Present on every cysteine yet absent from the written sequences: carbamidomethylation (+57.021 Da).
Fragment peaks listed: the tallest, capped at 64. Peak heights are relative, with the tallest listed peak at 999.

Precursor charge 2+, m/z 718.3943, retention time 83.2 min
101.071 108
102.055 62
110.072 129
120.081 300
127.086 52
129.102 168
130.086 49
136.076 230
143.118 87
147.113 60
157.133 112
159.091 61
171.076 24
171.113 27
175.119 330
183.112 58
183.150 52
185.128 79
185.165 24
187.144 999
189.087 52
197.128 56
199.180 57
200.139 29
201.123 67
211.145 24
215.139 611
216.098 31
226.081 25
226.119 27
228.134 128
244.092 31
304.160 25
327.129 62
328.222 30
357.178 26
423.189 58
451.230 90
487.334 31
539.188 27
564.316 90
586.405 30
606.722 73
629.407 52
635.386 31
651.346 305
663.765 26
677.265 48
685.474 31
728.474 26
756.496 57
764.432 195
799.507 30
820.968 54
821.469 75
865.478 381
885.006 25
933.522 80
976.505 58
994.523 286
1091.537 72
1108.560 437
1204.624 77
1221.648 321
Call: TLLNETLSLFER (prob. 0.99)
Calculated mass: 1434.7718 Da
Precursor error: +1.5 ppm
Bonds covered: 10 of 11
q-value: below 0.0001
Species: Dreissena polymorpha
Peak assignments: y1+ (175.119), y2+ (304.160), y3+ (451.230), y4+ (564.316), y5+ (651.346), y6+ (764.432), y7+ (865.478), y8+ (994.523), y9+ (1108.560), y10+ (1221.648), b2+ (215.139), b3+ (328.222), y8-H2O+ (976.505), y9-NH3+ (1091.537), y10-NH3+ (1204.624), b2-H2O+ (197.128), a2+ (187.144), int. LS-H2O (183.112), int. LN-CO (200.139), int. LS (201.123), int. NE-CO (216.098), int. NE-H2O (226.081), int. LN (228.134), int. NE (244.092), int. LNE (357.178), immonium E (102.055), immonium F (120.081)

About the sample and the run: Source organism: Dreissena polymorpha. Enzymatic digestion was performed using trypsin. Which instrument? Q Exactive.